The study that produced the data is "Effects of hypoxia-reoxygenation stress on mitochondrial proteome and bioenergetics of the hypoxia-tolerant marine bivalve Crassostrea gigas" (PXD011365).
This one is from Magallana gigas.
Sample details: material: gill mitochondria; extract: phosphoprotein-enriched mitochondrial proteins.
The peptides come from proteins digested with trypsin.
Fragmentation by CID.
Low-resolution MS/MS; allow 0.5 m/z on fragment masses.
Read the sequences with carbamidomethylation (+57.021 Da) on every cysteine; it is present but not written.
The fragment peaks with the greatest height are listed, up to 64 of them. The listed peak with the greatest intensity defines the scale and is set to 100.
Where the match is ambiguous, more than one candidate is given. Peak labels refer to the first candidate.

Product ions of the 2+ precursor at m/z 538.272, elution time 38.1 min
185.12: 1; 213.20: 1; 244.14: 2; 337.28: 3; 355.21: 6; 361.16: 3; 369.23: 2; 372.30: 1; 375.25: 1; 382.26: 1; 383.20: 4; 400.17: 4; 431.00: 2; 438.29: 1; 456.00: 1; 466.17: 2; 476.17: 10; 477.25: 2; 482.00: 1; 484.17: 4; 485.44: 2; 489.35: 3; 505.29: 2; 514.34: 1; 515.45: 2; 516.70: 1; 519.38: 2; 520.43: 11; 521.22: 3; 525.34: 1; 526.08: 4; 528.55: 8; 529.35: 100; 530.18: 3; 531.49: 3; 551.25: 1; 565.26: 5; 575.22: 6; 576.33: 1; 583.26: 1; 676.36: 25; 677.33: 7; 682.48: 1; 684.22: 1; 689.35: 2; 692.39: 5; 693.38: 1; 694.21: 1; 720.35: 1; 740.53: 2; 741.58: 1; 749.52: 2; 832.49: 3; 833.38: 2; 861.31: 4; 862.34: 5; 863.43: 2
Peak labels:
mz,ion
361.16,y3
383.20,b4-NH3
400.17,b4
476.17,y4
477.25,y4 M+1
484.17,b5-NH3
529.35,precursor-H2O 2+
575.22,y5
576.33,y5 M+1
676.36,y6
677.33,y6 M+1
832.49,y8
833.38,y8 M+1
Best hit: QDGVTVDSVR
Certainty: 99%
Elemental formula: C43H74N14O18
Cleavages seen: 5 of 9
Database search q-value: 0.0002
Measured neutral mass: 1074.529 Da